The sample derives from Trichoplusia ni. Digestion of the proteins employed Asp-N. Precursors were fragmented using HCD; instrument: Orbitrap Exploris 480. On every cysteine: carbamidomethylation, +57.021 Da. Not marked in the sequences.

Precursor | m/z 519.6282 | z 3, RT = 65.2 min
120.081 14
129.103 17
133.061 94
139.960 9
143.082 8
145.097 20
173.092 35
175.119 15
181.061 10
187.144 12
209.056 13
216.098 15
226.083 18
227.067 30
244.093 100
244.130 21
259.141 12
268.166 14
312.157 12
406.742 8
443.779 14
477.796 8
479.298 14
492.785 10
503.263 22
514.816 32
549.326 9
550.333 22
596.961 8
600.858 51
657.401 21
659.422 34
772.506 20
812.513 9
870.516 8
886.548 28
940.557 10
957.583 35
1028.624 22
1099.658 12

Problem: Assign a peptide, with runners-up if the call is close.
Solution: DQLTAAANLGRKTVV 99%

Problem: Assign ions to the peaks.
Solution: 659.422 is y6, 772.506 is y7, 886.548 is y8, 443.779 is y8²⁺, 957.583 is y9, 479.298 is y9²⁺, 1028.624 is y10, 514.816 is y10²⁺, 1099.658 is y11, 550.333 is y11²⁺, 600.858 is y12²⁺, 657.401 is y13²⁺, 244.093 is b2, 940.557 is y9-NH3, 226.083 is b2-H2O, 227.067 is b2-NH3, 216.098 is a2, 143.082 is int AA, 145.097 is int TA-CO, 173.092 is int TA, 244.130 is int TAA

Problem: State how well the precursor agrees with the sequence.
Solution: The error is -3.5 ppm, given a calculated m/z of 519.6300.

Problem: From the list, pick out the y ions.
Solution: y6, y7, y8, y9, y10, y11, y12 and y13.